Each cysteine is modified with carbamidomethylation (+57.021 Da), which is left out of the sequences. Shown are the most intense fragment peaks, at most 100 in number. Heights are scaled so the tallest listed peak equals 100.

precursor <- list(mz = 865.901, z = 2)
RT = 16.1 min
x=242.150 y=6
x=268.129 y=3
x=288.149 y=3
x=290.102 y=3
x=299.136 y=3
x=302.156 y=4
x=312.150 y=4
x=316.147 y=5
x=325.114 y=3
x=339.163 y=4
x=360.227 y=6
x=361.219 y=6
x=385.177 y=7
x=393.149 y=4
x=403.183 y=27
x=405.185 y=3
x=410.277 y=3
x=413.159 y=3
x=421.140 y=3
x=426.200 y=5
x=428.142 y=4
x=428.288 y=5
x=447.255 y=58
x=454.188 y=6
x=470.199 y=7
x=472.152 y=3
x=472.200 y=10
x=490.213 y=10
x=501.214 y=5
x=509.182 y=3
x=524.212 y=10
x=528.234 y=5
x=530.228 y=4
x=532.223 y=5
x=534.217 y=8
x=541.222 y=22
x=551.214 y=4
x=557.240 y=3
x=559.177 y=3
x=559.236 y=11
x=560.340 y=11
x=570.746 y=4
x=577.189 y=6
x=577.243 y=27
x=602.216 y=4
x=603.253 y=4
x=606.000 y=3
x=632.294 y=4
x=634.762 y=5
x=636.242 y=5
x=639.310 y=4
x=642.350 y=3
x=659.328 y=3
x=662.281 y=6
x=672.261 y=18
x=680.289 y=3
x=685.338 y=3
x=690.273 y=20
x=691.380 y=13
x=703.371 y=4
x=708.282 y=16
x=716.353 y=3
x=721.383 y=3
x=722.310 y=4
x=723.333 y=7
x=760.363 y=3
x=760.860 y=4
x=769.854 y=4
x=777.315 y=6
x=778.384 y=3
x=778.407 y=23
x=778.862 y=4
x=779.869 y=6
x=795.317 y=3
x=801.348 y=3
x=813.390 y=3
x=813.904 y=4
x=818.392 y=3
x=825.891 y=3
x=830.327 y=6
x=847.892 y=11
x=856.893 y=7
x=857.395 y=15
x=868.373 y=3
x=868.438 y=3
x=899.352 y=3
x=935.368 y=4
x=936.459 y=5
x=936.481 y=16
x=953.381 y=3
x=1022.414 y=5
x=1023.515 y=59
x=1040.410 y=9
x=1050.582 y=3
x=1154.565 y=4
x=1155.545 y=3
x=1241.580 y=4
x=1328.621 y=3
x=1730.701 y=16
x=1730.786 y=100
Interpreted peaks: 360.227 y3 +NVK | 447.255 y4 +S | 560.340 y5 +I | 691.380 y6 +M | 778.407 y7 +S | 936.481 y9 +AS | 1023.515 y10 +S | 1154.565 y11 +M | 1241.580 y12 +S | 1328.621 y13 +S | 778.862 y15 2+ +LD | 403.183 b4 | 490.213 b5 +S | 577.243 b6 +S | 708.282 b7 +M | 795.317 b8 +S | 953.381 b10 +AS | 1040.410 b11 +S | 769.854 y15-H2O 2+ | 813.390 y16-H2O 2+ | 385.177 b4-H2O | 472.200 b5-H2O | 559.236 b6-H2O | 690.273 b7-H2O | 777.315 b8-H2O | 935.368 b10-H2O | 1022.414 b11-H2O | 680.289 a7 | 856.893 parent-H2O 2+ | 857.395 parent-NH3 2+ | 1730.786 parent | 316.147 int SLD | 421.140 int DSSM
Candidate peptides: {"SSLDSSMSASSMISNVK": "near certain, 99%"}
Mods: none
Molecular formula: C68H119N19O29S2
Share of listed intensity explained: 60%
Bond coverage: 11 of 16
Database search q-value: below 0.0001
Protein: Vacuolar transporter chaperone complex subunit 2 (VTC2, P43585)
Taxon: Saccharomyces cerevisiae
Observed mass: 1729.787 Da

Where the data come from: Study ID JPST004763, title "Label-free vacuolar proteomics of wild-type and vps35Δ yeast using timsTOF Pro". organism=Saccharomyces cerevisiae. Vacuoles were isolated from wild-type and vps35 deletion Saccharomyces cerevisiae grown to stationary phase and analysed by label-free proteomics. The aim was to identify retromer cargoes that accumulate in vacuoles when the retromer subunit Vps35 is missing. The digesting enzyme was trypsin. Data acquired on timsTOF Pro.